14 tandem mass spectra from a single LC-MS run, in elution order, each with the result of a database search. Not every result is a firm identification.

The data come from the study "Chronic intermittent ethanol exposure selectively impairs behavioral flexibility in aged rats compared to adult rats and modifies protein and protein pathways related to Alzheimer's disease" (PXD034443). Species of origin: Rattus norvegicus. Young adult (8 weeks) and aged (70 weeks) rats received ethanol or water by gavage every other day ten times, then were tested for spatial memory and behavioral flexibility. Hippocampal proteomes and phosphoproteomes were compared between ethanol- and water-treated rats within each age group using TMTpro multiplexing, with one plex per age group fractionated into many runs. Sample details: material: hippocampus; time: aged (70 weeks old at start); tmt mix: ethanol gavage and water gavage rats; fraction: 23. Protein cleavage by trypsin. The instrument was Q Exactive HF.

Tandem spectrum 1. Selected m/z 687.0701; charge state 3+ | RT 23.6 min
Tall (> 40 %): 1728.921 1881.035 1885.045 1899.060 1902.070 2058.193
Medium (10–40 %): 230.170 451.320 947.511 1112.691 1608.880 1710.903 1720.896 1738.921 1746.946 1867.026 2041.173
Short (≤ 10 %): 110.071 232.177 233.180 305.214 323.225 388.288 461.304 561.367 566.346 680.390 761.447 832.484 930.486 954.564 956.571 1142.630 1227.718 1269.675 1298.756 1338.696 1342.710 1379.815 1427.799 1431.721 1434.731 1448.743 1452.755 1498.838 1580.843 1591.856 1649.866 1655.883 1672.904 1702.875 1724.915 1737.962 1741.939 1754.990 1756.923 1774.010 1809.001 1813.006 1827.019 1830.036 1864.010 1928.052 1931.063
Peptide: QK[+304.2071]AEADK[+304.2071]NDK[+304.2071]
Match confidence: 90%
Calculated monoisotopic mass: 2058.1891 Da
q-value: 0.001
Labelled peaks:
  305.214 tag ion
  451.320 y1
  561.367 b2
  566.346 y2
  680.390 y3
  761.447 b4
  832.484 b5
  930.486 b6-NH3
  947.511 b6
  1112.691 y4
  1227.718 y5
  1298.756 y6
  1379.815 b7
  1427.799 y7
  1498.838 y8
  1591.856 b9-NH3
  1608.880 b9

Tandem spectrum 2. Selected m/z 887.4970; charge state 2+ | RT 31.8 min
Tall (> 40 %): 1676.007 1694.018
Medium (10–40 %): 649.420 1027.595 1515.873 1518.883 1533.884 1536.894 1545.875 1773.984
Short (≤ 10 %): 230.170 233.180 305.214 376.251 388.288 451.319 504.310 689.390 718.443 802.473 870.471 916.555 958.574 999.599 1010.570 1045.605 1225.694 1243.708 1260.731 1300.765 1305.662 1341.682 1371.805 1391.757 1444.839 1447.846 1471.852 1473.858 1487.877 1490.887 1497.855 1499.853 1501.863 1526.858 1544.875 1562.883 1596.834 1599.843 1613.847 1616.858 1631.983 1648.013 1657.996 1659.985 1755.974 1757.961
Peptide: [+304.2071]-AQGQIRS[+79.9663]PTK[+304.2071]
Match confidence: 90%
Calculated monoisotopic mass: 1772.9795 Da
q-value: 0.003
From protein: Adenylyl cyclase-associated protein 2 (Cap2, P52481)
Labelled peaks:
  305.214 tag ion
  376.251 b1
  451.319 y1
  504.310 b2
  649.420 y3
  689.390 b4
  718.443 y4-H3PO4
  802.473 b5
  958.574 b6
  1027.595 b7-H3PO4
  1225.694 b9-H3PO4
  1300.765 y9-H3PO4
  1305.662 b9-H2O
  1773.984 precursor

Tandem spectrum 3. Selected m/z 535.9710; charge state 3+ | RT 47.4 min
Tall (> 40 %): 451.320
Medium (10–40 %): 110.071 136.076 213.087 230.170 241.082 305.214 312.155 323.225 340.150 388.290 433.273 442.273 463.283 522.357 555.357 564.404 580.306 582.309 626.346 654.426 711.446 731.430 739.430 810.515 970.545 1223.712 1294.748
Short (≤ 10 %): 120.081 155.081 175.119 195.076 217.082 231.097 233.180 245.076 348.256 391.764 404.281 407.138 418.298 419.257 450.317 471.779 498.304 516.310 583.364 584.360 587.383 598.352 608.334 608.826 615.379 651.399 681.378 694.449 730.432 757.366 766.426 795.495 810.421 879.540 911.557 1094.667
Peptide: [+304.2071]-GTYLTN[+0.9840]EAK[+304.2071]
Match confidence: 99%
Calculated monoisotopic mass: 1604.8907 Da
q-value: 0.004
From protein: Cell adhesion molecule 2 (Cadm2, Q1WIM2)
Labelled peaks:
  136.076 Imm-Y
  305.214 tag ion
  451.320 y1
  463.283 b2
  522.357 y2
  598.352 a3
  608.334 b3-H2O
  626.346 b3
  651.399 y3
  739.430 b4
  766.426 y4

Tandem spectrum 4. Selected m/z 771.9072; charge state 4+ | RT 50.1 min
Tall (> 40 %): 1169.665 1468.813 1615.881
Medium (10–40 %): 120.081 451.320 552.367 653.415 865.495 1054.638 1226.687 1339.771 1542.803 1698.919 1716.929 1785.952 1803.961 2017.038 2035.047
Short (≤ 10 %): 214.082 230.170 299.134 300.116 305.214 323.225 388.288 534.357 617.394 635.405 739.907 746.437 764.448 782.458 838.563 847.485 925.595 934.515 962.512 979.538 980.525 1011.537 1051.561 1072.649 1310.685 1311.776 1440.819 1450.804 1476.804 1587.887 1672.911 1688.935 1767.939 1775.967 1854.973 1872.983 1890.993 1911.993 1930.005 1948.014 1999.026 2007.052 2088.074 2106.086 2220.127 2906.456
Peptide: [+304.2071]-TK[+304.2071]SEN[-17.0265]GLEFTSSGSANTETTK[+304.2071]
Match confidence: 70%
Labelled peaks:
  120.081 Imm-F
  305.214 tag ion
  451.320 y1
  534.357 y2-H2O
  552.367 y2
  635.405 y3-H2O
  653.415 y3
  764.448 y4-H2O
  782.458 y4
  838.563 b2
  865.495 y5-H2O
  925.595 b3
  979.538 y6-H2O
  980.525 y6-NH3
  1051.561 y7-NH3
  1054.638 b4
  1450.804 b8
  1542.803 precursor^2
  1698.919 b10
  1767.939 b11-H2O
  1785.952 b11
  1854.973 b12-H2O
  1872.983 b12
  1911.993 b13-H2O
  1930.005 b13
  1999.026 b14-H2O
  2017.038 b14
  2088.074 b15

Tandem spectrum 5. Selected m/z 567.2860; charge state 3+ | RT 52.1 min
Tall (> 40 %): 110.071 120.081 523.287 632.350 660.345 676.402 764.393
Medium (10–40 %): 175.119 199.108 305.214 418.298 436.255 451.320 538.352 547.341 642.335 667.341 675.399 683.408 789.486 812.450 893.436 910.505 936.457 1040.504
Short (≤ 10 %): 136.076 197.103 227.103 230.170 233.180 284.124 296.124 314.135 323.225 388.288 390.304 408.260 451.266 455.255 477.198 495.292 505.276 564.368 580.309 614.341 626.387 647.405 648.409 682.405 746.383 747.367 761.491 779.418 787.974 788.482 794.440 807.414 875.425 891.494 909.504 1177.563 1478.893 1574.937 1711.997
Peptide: [+304.2071]-MSHFEPSEYIR
Match confidence: 99%
Calculated monoisotopic mass: 1698.8360 Da
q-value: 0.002
From protein: Aconitate hydratase, mitochondrial (Aco2, Q9ER34)
Termini: one end was not made by the enzyme
Labelled peaks:
  110.071 Imm-H
  120.081 Imm-F
  136.076 Imm-Y
  175.119 y1
  199.108 int. EP-CO
  227.103 int. EP
  296.124 int. EPS-H2O
  305.214 tag ion
  314.135 int. EPS
  408.260 a1
  436.255 b1
  451.266 y3
  477.198 int. PSEY
  495.292 a2
  505.276 b2-H2O
  523.287 b2
  580.309 y4
  632.350 a3
  642.335 b3-H2O
  660.345 b3
  667.341 y5
  746.383 y6-H2O
  747.367 y6-NH3
  764.393 y6
  779.418 a4
  807.414 b4
  875.425 y7-H2O
  893.436 y7
  936.457 b5
  1040.504 y8
  1177.563 y9

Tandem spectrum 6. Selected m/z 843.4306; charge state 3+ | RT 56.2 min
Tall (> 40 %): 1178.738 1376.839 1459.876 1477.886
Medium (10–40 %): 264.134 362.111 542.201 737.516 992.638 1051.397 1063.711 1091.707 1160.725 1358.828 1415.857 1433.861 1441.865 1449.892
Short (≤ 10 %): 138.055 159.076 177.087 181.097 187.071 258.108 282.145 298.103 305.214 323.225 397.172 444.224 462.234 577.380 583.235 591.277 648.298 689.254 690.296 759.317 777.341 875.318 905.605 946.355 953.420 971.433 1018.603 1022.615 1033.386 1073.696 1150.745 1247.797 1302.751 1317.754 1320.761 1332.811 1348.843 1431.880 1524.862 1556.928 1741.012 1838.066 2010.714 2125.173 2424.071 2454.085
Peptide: [+304.2071]-K[+304.2071]PASVSPTTPPS[+79.9663]PTEGEAS
Match confidence: 98%
Calculated monoisotopic mass: 2527.2704 Da
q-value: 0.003
From protein: Cytoplasmic dynein 1 light intermediate chain 1 (Dync1li1, Q9QXU8)
Labelled peaks:
  159.076 y2-H2O
  177.087 y2
  187.071 int. EG
  258.108 int. GEA
  305.214 tag ion
  362.111 int. PPS[+79.9663]
  689.254 int. PPS[+79.9663]PTE
  690.296 y7
  737.516 b1
  759.317 y8-H3PO4
  905.605 b3
  953.420 y10-H3PO4
  992.638 b4
  1033.386 y10-H2O
  1051.397 y10
  1063.711 a5
  1073.696 b5-H2O
  1091.707 b5
  1150.745 a6
  1160.725 b6-H2O
  1178.738 b6
  1348.843 a8
  1358.828 b8-H2O
  1376.839 b8
  1449.892 a9
  1459.876 b9-H2O
  1477.886 b9
  1556.928 b10-H2O
  1741.012 b12-H3PO4
  1838.066 b13-H3PO4
  2125.173 b16-H3PO4

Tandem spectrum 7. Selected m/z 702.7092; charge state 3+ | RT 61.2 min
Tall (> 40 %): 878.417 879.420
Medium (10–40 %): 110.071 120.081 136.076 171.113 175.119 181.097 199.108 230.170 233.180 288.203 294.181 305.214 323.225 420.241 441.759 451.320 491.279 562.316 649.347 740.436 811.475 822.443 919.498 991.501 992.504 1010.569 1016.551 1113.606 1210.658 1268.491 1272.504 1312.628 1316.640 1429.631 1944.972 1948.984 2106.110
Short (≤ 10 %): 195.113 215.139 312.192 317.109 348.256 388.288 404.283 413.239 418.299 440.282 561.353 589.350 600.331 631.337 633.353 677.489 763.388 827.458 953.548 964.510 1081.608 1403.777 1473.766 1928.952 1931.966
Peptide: [+304.2071]-VNDVC[+57.0215]TNGQDLIK[+304.2071], carrying a sodium ion in place of a proton (+21.982 Da) at an undetermined site
Match confidence: 40%
Labelled peaks:
  305.214 tag ion
  404.283 b1
  451.320 y1
  633.353 b3
  677.489 y3
  1429.631 b10
  1473.766 y10
  2106.110 precursor

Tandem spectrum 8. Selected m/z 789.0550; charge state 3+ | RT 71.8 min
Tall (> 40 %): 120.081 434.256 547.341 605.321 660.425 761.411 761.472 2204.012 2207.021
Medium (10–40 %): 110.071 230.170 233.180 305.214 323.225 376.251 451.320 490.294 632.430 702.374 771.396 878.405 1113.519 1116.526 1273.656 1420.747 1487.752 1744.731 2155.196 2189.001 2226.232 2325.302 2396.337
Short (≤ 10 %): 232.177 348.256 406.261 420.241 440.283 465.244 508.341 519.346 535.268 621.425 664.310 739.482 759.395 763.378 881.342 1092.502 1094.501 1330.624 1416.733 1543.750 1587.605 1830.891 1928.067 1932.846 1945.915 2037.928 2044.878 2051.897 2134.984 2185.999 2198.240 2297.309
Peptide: [+304.2071]-DDEVDVDGTVEEDLGK[+304.2071], carrying a sodium ion in place of a proton (+21.982 Da) at an undetermined site
Match confidence: 40%
Labelled peaks:
  305.214 tag ion
  420.241 b1
  451.320 y1
  508.341 y2
  535.268 b2
  621.425 y3
  664.310 b3
  763.378 b4
  878.405 b5
  1092.502 b7
  1273.656 y9
  1487.752 y11
  1744.731 b13
  1830.891 y14
  1945.915 y15

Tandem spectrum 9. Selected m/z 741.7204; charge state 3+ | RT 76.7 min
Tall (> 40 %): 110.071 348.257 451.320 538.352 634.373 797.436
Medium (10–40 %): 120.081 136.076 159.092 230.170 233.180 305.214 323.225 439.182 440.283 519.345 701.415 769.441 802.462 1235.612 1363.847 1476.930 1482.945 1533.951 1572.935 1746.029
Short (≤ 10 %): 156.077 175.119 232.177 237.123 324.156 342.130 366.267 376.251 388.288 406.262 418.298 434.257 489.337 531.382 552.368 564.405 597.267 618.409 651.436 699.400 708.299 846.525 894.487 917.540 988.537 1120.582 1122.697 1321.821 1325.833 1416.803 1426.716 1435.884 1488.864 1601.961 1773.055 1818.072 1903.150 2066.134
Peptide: [+304.2071]-TLDYPPEDWTYSK[+304.2071]
Match confidence: 99%
Calculated monoisotopic mass: 2222.1392 Da
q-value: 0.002
From protein: NADH-cytochrome b5 reductase 1 (Cyb5r1, Q5EB81)
Termini: one end was not made by the enzyme
Labelled peaks:
  136.076 Imm-Y
  159.092 Imm-W
  305.214 tag ion
  324.156 int. PPE
  342.130 int. PED
  406.262 b1
  439.182 int. PPED
  451.320 y1
  519.345 b2
  538.352 y2
  634.373 b3
  701.415 y3
  769.441 a4
  797.436 b4
  802.462 y4
  894.487 b5
  988.537 y5
  1120.582 b7
  1235.612 b8
  1426.716 y9

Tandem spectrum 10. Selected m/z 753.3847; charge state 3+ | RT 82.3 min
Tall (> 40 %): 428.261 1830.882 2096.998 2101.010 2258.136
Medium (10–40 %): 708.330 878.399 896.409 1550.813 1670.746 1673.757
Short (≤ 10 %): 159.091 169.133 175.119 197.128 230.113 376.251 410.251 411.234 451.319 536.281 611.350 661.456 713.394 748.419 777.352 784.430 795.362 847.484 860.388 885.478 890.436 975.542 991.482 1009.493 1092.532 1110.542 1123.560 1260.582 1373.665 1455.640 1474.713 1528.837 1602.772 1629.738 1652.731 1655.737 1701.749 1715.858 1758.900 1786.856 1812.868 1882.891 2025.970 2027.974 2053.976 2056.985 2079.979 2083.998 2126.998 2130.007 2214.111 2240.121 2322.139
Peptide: unknown

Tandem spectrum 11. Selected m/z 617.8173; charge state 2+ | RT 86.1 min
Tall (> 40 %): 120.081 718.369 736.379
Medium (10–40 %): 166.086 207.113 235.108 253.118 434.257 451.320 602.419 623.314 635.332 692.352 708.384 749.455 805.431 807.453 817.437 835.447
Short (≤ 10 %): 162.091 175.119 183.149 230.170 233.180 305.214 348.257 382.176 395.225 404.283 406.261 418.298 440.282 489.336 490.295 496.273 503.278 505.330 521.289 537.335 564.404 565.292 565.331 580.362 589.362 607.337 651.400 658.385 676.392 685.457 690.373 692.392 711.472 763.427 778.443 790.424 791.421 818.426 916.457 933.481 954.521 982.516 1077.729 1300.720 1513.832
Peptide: [+304.2071]-ESNTVFSF
Match confidence: 99%
Calculated monoisotopic mass: 1233.6202 Da
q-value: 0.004
From protein: SH3 domain binding glutamate-rich protein like 2 (Sh3bgrl2, A0ABK0LV52)
Termini: one end was not made by the enzyme
Labelled peaks:
  120.081 Imm-F
  166.086 y1
  235.108 y2-H2O
  253.118 y2
  305.214 tag ion
  382.176 y3-H2O
  406.261 a1
  434.257 b1
  503.278 b2-H2O
  521.289 b2
  607.337 a3
  635.332 b3
  708.384 a4
  718.369 b4-H2O
  736.379 b4
  807.453 a5
  817.437 b5-H2O
  818.426 b5-NH3
  835.447 b5
  954.521 a6
  982.516 b6

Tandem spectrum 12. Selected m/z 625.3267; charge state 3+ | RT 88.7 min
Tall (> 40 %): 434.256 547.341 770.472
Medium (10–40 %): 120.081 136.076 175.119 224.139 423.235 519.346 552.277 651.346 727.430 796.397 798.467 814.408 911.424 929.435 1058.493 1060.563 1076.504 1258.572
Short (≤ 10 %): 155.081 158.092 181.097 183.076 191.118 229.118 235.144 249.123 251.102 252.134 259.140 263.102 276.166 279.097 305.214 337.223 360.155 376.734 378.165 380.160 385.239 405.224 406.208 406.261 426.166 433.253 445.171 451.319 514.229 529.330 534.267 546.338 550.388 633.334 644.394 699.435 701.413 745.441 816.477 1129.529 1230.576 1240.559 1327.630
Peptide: [+304.2071]-ELPTAFD[-18.0106]YVEFTR
Match confidence: 85%
Calculated monoisotopic mass: 1872.9583 Da
Labelled peaks:
  120.081 Imm-F
  136.076 Imm-Y
  158.092 y1-NH3
  175.119 y1
  229.118 int. VE
  249.123 int. FT
  259.140 y2-NH3
  276.166 y2
  305.214 tag ion
  360.155 int. D[-18.0106]YV
  378.165 int. EFT
  405.224 y3-H2O
  406.208 y3-NH3
  406.261 a1
  423.235 y3
  434.256 b1
  514.229 int. PTAFD[-18.0106]
  519.346 a2
  529.330 b2-H2O
  534.267 y4-H2O
  547.341 b2
  552.277 y4
  633.334 y5-H2O
  644.394 b3
  651.346 y5
  727.430 b4-H2O
  745.441 b4
  796.397 y6-H2O
  798.467 b5-H2O
  814.408 y6
  816.477 b5
  911.424 y7
  1058.493 y8
  1060.563 b7
  1129.529 y9
  1230.576 y10
  1327.630 y11

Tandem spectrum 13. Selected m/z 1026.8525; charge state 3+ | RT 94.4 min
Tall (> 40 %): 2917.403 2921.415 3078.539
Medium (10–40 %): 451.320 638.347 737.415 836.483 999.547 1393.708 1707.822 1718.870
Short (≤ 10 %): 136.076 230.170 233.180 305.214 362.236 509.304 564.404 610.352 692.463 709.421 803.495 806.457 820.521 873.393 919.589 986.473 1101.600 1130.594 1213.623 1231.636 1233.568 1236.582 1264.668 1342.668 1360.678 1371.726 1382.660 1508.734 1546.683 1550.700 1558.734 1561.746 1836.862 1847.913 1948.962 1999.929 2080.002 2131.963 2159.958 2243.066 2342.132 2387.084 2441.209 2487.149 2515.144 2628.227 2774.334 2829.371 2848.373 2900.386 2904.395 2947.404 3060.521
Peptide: [+304.2071]-GFEVVYMTEPIDEYC[+57.0215]VQQLK[+304.2071] with a sodium ion in place of a proton (+21.982 Da) (unlocalised)
Match confidence: 90%
Labelled peaks:
  136.076 Imm-Y
  305.214 tag ion
  362.236 b1
  451.320 y1
  509.304 b2
  564.404 y2
  610.352 a3
  638.347 b3
  692.463 y3
  709.421 a4
  737.415 b4
  803.495 y4-NH3
  820.521 y4
  836.483 b5
  919.589 y5
  999.547 b6
  1130.594 b7
  1213.623 b8-H2O
  1231.636 b8
  1342.668 b9-H2O
  1360.678 b9
  1393.708 y8
  1508.734 y9
  1718.870 y11
  1836.862 b13
  1847.913 y12
  1948.962 y13
  1999.929 b14
  2080.002 y14
  2131.963 a15
  2159.958 b15
  2243.066 y15
  2342.132 y16
  2387.084 b17
  2441.209 y17
  2487.149 a18
  2515.144 b18
  2628.227 b19
  3078.539 precursor

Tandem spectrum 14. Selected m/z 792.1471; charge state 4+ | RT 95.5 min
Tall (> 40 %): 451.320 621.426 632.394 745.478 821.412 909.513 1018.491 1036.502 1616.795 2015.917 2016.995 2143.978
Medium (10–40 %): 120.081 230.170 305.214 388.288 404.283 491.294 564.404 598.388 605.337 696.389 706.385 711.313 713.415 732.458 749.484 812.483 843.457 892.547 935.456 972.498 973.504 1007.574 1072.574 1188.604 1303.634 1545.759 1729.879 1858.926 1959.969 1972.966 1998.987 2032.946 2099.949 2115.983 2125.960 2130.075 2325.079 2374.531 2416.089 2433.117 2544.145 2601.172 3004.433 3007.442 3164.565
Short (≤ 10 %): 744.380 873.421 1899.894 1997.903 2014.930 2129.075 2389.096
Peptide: [+304.2071]-WNTDNTLGTEIAIEDQIC[+57.0215]QGLK[+304.2071] plus a calcium ion in place of two protons (+37.947 Da), site not determined
Match confidence: 90%
From protein: Non-selective voltage-gated ion channel VDAC2 (Vdac2, P81155)
Labelled peaks:
  305.214 tag ion
  451.320 y1
  491.294 b1
  564.404 y2
  605.337 b2
  621.426 y3
  706.385 b3
  732.458 y4-NH3
  749.484 y4
  821.412 b4
  909.513 y5
  935.456 b5
  1018.491 b6-H2O
  1036.502 b6
  1188.604 b8-H2O
  1303.634 y8
  1545.759 y10
  1616.795 y11
  1729.879 y12
  1858.926 y13
  1959.969 y14
  1997.903 b15-H2O
  1998.987 y15-H2O
  2015.917 b15
  2016.995 y15
  2115.983 a16
  2125.960 b16-H2O
  2130.075 y16
  2143.978 b16